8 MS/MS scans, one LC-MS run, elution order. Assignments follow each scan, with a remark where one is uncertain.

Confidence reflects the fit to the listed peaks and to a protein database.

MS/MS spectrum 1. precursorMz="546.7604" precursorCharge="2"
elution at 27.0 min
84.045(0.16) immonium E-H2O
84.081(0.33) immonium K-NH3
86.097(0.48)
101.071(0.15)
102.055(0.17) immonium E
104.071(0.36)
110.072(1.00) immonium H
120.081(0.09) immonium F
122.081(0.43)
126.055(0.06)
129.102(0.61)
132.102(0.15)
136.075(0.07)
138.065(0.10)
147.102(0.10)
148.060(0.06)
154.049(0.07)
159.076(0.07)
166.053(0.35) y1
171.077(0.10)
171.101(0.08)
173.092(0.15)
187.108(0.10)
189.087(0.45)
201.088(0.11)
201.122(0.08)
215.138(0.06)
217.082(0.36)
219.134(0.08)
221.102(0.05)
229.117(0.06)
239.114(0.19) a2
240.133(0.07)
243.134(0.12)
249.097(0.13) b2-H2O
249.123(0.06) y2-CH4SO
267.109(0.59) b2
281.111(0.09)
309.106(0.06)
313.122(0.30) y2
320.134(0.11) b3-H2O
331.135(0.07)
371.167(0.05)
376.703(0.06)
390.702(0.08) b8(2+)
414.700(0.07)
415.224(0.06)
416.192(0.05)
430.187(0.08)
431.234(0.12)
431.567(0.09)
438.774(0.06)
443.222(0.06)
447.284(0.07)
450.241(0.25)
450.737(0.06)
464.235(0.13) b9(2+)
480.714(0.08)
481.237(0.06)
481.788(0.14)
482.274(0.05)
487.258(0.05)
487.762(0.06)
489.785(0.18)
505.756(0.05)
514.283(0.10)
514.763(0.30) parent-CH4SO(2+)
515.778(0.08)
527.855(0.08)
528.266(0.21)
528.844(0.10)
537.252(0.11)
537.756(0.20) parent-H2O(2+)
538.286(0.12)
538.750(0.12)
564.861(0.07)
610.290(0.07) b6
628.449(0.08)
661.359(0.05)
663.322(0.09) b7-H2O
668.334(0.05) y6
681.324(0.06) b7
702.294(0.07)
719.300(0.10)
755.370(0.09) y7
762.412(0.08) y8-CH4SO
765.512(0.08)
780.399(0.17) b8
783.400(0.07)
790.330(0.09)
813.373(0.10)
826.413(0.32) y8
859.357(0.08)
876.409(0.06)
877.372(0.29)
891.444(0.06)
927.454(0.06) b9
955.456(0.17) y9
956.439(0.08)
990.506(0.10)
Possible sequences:
1. HEASGKAVFM(ox)	very high
Matched intensity: 38% | Bonds covered: 8 of 9 | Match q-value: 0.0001 | Precursor neutral mass: 1091.506 Da

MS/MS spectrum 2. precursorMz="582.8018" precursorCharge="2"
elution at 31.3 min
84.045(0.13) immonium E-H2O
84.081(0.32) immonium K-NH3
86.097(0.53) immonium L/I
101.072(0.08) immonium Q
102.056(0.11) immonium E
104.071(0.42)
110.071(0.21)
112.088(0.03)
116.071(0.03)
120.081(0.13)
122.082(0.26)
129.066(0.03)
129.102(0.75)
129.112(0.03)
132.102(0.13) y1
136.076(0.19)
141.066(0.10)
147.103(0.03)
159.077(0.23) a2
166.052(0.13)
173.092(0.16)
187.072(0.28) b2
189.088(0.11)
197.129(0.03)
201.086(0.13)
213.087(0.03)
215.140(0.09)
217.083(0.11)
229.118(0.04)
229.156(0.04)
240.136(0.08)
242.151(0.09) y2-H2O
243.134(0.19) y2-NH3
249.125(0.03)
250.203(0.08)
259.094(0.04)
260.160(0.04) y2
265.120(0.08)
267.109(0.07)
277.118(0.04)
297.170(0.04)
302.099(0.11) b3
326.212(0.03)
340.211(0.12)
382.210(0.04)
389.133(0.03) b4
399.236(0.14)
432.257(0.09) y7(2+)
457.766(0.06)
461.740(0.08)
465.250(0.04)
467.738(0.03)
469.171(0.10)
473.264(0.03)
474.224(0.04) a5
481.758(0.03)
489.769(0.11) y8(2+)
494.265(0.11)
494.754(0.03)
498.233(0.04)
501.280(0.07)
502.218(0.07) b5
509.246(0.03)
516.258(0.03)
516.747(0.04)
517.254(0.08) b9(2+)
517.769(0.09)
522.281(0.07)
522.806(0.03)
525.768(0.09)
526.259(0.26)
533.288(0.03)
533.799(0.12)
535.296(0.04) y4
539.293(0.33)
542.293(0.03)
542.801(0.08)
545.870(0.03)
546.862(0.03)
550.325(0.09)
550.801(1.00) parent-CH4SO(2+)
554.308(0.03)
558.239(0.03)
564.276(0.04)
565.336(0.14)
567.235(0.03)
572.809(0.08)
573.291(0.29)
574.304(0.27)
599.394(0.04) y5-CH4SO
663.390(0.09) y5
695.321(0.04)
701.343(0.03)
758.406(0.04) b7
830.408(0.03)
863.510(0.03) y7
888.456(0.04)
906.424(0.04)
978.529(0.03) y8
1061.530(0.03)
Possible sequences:
1. GEDSLKKM(ox)QL	very high
Matched intensity: 36% | Bonds covered: 8 of 9 | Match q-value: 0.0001 | Precursor neutral mass: 1163.589 Da

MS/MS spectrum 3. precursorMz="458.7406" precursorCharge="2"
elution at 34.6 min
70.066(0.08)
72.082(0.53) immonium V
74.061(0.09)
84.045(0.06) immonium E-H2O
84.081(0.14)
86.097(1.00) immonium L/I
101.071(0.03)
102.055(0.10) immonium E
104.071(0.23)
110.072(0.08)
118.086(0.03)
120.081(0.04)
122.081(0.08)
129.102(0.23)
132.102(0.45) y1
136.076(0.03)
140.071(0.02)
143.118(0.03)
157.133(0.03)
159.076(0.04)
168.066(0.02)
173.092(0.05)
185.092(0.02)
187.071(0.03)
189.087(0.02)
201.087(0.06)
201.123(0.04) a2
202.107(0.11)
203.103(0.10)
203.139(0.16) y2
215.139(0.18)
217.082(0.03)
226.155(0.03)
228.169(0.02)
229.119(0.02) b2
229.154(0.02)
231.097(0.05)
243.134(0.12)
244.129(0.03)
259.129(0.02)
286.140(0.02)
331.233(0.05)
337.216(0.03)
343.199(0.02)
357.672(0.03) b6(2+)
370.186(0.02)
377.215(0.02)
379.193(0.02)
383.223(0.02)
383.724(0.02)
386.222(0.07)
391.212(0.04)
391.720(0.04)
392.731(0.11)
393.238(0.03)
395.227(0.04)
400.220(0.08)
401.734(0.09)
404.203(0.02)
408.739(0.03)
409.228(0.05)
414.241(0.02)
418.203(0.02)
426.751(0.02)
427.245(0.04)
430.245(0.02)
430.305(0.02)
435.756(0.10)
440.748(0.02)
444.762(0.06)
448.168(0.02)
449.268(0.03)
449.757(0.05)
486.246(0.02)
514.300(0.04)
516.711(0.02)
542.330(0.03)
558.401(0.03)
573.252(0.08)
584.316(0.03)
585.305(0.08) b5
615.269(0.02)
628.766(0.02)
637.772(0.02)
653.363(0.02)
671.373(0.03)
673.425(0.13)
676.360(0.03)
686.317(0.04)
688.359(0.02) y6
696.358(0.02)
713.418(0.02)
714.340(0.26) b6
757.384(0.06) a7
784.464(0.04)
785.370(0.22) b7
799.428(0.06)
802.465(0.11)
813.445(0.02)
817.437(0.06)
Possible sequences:
1. VERAEEAL	moderate
Precursor neutral mass: 915.467 Da

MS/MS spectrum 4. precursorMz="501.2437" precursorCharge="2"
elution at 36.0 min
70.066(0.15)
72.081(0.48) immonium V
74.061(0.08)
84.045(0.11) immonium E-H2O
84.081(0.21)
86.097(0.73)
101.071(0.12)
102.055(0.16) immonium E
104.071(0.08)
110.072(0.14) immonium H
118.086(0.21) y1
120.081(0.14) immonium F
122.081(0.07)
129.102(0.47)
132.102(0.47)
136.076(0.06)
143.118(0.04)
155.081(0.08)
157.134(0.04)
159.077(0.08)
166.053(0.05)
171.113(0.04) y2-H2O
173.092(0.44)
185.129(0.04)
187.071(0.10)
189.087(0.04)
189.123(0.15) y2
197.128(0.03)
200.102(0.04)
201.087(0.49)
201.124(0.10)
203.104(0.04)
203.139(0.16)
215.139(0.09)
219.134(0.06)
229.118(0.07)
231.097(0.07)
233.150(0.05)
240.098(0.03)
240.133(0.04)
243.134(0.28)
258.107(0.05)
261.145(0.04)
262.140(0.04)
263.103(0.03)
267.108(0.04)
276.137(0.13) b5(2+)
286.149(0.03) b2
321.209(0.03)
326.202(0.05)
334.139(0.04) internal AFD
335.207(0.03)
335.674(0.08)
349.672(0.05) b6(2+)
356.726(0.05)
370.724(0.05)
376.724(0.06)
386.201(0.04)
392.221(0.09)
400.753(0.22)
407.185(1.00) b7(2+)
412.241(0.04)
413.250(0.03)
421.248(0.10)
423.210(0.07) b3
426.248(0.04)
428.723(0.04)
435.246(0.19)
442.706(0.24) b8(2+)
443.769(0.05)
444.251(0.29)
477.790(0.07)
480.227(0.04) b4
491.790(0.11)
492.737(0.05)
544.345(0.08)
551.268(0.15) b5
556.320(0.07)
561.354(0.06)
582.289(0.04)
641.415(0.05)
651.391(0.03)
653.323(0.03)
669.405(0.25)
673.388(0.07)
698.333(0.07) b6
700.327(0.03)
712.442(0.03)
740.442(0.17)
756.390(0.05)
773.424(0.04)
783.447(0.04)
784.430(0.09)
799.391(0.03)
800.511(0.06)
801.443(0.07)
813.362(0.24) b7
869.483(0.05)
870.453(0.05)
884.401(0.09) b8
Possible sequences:
1. REHGAFDAV	very high
Matched intensity: 30% | Bonds covered: 7 of 8 | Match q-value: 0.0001 | Precursor neutral mass: 1000.473 Da

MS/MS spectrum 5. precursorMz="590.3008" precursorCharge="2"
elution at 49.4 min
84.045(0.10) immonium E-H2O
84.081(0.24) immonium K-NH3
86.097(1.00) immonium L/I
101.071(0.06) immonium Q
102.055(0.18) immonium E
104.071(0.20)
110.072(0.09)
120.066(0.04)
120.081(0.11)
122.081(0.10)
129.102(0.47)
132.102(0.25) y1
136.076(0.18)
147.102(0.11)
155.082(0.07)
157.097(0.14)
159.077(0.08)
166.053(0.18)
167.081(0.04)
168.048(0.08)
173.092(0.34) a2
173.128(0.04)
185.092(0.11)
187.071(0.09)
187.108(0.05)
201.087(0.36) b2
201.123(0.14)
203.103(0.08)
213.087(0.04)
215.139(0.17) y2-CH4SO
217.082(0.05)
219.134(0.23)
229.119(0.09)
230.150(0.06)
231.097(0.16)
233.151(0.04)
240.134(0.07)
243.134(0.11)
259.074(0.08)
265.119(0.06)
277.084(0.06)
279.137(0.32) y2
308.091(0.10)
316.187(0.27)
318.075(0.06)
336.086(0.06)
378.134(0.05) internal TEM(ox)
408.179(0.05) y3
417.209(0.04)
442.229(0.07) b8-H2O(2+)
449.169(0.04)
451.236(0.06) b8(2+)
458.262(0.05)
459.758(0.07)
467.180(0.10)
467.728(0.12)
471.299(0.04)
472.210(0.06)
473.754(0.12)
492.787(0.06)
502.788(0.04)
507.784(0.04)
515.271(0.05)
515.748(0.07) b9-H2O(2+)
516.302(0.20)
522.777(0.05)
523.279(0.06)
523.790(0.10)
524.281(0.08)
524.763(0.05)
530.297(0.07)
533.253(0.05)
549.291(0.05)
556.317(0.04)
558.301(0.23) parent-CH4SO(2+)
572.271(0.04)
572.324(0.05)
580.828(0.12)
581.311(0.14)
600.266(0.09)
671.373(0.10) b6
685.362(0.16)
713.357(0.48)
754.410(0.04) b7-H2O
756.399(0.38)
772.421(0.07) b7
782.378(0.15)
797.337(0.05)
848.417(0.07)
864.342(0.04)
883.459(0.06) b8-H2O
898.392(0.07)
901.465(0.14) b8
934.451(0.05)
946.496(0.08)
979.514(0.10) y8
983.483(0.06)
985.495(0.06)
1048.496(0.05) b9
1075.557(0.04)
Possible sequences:
1. AETKQLTEM(ox)L	very high
Matched intensity: 35% | Bonds covered: 5 of 9 | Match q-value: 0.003 | Precursor neutral mass: 1178.587 Da

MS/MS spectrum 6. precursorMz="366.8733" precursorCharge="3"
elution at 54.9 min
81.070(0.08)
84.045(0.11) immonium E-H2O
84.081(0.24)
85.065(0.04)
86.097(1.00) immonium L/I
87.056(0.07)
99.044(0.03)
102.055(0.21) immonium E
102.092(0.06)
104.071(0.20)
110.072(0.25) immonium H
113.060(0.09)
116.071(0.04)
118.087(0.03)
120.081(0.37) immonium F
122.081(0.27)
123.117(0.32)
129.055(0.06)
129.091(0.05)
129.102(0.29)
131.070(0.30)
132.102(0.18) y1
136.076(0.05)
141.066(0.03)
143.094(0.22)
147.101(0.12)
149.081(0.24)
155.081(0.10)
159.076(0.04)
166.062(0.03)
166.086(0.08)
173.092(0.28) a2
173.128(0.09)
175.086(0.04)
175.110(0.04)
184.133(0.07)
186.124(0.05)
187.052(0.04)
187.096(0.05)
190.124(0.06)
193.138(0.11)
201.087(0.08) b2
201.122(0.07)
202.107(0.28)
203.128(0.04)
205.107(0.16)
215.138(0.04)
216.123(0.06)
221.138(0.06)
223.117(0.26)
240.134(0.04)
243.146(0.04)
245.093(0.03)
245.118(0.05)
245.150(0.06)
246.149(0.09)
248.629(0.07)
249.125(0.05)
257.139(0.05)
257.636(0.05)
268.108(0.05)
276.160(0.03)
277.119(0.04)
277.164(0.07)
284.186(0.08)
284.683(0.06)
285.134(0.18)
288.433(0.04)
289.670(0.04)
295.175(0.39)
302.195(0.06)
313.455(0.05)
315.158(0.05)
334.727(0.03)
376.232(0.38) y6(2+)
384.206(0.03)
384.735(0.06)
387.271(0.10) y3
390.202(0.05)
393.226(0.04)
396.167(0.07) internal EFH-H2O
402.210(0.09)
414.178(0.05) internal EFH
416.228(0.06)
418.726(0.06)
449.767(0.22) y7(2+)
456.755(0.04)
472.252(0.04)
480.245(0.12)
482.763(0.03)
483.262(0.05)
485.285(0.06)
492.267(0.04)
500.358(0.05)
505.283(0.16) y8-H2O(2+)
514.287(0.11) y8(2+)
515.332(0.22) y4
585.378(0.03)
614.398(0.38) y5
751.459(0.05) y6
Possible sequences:
1. AEFHVQRVL	very high
Matched intensity: 37% | Bonds covered: 7 of 8 | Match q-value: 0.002 | Precursor neutral mass: 1097.598 Da

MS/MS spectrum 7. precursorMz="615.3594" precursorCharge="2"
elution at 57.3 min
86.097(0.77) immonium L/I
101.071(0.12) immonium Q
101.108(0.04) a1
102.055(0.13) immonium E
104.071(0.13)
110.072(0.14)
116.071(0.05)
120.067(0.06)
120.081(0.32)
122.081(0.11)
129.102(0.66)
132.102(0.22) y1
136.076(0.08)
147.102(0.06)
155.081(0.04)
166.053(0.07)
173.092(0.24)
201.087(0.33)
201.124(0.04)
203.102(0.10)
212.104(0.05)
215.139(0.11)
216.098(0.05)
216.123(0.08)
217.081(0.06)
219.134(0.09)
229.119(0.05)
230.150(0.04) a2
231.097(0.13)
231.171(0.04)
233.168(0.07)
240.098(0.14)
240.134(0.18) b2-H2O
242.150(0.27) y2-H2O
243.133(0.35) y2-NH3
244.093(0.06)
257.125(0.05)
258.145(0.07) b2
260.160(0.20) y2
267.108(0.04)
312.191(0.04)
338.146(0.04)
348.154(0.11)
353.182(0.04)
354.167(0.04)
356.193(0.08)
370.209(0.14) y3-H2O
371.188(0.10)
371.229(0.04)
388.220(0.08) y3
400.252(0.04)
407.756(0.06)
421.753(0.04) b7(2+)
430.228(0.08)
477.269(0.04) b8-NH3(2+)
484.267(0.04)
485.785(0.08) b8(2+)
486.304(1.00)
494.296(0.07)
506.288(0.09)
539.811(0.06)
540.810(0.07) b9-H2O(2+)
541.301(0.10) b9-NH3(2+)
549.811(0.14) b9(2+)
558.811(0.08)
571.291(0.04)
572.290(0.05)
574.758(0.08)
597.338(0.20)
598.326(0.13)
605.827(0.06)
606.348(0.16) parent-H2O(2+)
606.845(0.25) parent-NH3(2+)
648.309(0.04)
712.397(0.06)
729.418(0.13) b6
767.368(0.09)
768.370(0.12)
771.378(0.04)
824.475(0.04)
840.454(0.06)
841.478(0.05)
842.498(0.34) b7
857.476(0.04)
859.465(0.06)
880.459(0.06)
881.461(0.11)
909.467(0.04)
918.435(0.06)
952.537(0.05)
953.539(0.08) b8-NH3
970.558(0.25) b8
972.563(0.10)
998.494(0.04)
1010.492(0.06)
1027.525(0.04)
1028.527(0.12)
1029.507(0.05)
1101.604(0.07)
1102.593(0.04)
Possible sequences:
1. KEKETLIQQL	very high
Matched intensity: 36% | Bonds covered: 5 of 9 | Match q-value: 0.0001 | Precursor neutral mass: 1228.704 Da
Likely interfering peptide: KEIFDKIHSL, charge 2, m/z 615.35; its peaks: y2 219.134, y3 356.193, b3 371.229, y6 712.397, y7 859.465

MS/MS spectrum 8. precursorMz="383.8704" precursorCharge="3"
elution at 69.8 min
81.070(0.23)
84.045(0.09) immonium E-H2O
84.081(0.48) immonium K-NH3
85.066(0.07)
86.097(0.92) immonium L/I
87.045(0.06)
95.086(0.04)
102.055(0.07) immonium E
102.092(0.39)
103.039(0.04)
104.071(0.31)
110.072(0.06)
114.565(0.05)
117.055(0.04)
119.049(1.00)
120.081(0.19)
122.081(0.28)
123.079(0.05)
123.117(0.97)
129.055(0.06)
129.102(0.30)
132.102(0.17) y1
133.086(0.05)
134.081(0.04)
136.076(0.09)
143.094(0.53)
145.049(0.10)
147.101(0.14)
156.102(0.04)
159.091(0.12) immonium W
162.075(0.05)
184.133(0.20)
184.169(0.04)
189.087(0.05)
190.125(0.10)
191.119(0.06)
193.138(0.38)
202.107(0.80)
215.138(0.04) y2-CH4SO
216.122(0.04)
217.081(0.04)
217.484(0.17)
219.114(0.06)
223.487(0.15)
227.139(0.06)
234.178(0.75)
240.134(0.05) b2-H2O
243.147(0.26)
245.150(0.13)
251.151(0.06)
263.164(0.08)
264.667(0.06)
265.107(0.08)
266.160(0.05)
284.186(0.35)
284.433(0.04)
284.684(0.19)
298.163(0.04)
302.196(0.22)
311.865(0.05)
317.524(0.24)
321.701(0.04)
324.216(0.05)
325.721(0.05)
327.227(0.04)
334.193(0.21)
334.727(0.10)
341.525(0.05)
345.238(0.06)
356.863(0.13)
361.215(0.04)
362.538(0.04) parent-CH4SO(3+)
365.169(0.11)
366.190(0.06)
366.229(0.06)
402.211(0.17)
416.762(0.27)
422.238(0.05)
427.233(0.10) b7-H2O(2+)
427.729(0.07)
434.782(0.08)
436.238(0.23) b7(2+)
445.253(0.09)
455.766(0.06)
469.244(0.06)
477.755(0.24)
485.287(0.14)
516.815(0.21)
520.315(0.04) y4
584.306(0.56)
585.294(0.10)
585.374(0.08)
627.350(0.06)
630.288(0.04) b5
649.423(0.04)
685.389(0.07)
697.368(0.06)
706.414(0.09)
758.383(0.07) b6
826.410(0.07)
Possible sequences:
1. KEGEWKIM(ox)L	high
Matched intensity: 15% | Bonds covered: 4 of 8 | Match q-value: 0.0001 | Precursor neutral mass: 1148.589 Da

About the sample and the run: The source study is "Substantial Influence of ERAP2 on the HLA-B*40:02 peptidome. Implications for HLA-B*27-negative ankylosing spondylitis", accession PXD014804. The sample under study is from Homo sapiens. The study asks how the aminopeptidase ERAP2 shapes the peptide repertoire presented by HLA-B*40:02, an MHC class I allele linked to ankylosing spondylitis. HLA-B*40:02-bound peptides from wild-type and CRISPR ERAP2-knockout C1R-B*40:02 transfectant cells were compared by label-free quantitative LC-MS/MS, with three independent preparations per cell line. Sample conditions: strain: HMy2.C1R transfected with HLA-B*40:02; material: B lymphoblastoid cells; extract: HLA class I-bound peptides (W6/32 immunoaffinity, acid elution). Prep note: protease digestion skipped. Note that the data were acquired on Q Exactive with HCD fragmentation.